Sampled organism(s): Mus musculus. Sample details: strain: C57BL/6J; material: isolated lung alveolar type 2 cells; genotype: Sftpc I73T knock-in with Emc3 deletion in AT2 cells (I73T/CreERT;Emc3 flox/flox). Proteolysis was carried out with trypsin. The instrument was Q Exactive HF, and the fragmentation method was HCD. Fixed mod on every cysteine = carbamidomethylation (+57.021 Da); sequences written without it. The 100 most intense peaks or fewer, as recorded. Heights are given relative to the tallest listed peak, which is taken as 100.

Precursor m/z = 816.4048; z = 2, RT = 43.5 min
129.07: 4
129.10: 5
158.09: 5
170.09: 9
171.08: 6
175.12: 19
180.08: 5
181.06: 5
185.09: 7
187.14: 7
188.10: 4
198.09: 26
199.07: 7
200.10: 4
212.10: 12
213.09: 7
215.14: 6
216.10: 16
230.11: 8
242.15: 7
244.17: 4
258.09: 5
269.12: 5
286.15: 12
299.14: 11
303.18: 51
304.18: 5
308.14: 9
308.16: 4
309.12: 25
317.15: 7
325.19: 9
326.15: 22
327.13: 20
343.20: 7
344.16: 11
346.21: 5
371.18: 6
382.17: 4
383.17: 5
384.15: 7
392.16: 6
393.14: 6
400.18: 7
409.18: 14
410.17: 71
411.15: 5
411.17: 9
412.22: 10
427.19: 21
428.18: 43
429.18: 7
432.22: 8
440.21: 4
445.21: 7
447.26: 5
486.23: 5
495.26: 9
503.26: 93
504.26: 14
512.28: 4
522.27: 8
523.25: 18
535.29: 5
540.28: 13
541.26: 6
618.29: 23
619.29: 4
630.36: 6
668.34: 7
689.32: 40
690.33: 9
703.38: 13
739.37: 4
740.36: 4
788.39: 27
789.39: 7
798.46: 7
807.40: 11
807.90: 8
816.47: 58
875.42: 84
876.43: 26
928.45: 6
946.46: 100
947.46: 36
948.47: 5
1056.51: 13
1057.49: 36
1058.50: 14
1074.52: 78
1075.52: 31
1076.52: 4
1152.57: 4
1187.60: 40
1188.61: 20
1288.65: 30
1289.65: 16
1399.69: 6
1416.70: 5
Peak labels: 158.09 y1-NH3+ | 175.12 y1+ | 187.14 int TL-CO | 188.10 a2+ | 198.09 b2-H2O+ | 199.07 b2-NH3+ | 200.10 int QA | 212.10 int QT-H2O | 215.14 int TL | 216.10 b2+ | 230.11 int QT | 242.15 int LQ | 286.15 y2-NH3+ | 299.14 int SQT-H2O | 303.18 y2+ | 304.18 y2+ isotope | 317.15 int SQT | 325.19 int QTL-H2O | 326.15 b3-H2O+ | 327.13 b3-NH3+ | 343.20 int QTL | 344.16 b3+ | 427.19 b4-H2O+ | 428.18 b4-NH3+ | 429.18 b4-NH3+ isotope | 432.22 y3+ | 445.21 b4+ | 486.23 y4-NH3+ | 503.26 y4+ | 504.26 y4+ isotope | 540.28 b5-H2O+ | 541.26 b5-NH3+ | 618.29 y5+ | 619.29 y5+ isotope | 668.34 b6-H2O+ | 689.32 y6+ | 690.33 y6+ isotope | 739.37 b7-H2O+ | 740.36 b7-NH3+ | 788.39 y7+ | 789.39 y7+ isotope | 807.40 p-H2O++ | 807.90 p-H2O++ isotope | 875.42 y8+ | 876.43 y8+ isotope | 928.45 y9-H2O+ | 946.46 y9+ | 947.46 y9+ isotope | 948.47 y9+ 2nd isotope | 1056.51 y10-H2O+ | 1057.49 y10-NH3+ | 1058.50 y10-NH3+ isotope | 1074.52 y10+ | 1075.52 y10+ isotope | 1076.52 y10+ 2nd isotope | 1187.60 y11+ | 1188.61 y11+ isotope | 1288.65 y12+ | 1289.65 y12+ isotope | 1399.69 y13-NH3+ | 1416.70 y13+
Top hit: QSQTLQASVADAEQR
P(correct): 0.99
Other possibilities: nothing close
PTMs: none | Chemical formula: C65H110N22O27 | Monoisotopic mass: 1630.7911 Da | Precursor mass error: +2.4 ppm | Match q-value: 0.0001 | Source protein: Keratin, type II cytoskeletal 4 (Krt4, P07744) | Precursor neutral mass: 1630.795 Da